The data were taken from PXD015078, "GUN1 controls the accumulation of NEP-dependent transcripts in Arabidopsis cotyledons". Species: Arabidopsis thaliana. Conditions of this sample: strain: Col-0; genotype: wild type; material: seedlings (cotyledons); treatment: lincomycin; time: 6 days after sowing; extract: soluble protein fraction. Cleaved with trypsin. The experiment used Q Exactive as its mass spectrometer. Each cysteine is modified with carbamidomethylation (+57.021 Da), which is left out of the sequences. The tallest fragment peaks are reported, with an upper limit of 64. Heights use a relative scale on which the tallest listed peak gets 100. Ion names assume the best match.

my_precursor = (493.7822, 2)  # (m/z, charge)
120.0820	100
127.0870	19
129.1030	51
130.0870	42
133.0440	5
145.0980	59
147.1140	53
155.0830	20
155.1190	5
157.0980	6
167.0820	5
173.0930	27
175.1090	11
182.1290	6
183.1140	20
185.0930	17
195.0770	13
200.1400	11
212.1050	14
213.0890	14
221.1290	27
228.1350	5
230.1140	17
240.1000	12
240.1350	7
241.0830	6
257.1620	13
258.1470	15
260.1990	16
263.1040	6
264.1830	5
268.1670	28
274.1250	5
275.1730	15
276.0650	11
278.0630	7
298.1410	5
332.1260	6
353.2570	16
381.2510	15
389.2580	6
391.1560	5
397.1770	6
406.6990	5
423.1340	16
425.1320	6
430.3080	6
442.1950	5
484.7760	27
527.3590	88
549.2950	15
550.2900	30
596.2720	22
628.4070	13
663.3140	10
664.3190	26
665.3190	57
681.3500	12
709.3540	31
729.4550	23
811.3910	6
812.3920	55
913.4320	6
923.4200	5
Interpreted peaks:
- y1-H2O, 129.1030
- y1-NH3, 130.0870
- y1, 147.1140
- a2, 230.1140
- b2-H2O, 240.1000
- b2-NH3, 241.0830
- y2, 260.1990
- y5^2, 264.1830
- int(PGL), 268.1670
- int(PGLI), 381.2510
- y4, 430.3080
- b4-H2O, 442.1950
- precursor-H2O^2, 484.7760
- y5, 527.3590
- b6-H2O, 596.2720
- y6, 628.4070
- b7-H2O, 709.3540
- y7, 729.4550
Hits:
1) QETTPGLIK: almost certain, 99%
PTMs: none | Calculated monoisotopic mass: 985.5444 Da | Precursor mass error: +5.5 ppm | Intensity explained: 38% | Bond coverage: 6 of 8 | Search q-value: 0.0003 | Taxon: Arabidopsis thaliana | Order not shown by the fragments: Q1-E2, G6-L7